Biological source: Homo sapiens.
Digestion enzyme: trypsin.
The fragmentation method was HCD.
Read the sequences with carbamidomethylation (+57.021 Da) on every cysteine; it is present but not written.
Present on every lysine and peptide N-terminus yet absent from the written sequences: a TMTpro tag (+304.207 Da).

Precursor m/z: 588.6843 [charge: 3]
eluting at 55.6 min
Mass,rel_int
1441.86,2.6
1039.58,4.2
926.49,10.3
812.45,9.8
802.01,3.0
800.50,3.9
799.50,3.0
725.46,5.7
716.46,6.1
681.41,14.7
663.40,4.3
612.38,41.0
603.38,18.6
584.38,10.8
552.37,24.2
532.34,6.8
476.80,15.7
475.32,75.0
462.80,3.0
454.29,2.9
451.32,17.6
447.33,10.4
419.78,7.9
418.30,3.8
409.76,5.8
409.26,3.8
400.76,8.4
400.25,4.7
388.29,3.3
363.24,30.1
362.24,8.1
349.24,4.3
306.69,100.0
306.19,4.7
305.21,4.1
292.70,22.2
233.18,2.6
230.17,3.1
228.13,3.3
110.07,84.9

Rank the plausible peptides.
1. GLHLLNMETK, probability 99%

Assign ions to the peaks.
mz,ion
110.07,imm. H
228.13,internal LN
305.21,tag ion
306.69,b3 2+
362.24,b1
363.24,b4 2+
419.78,b5 2+
447.33,a2
451.32,y1
475.32,b2
476.80,b6 2+
552.37,y2
584.38,a3
612.38,b3
663.40,y3-H2O
681.41,y3
725.46,b4
812.45,y4
926.49,y5
1039.58,y6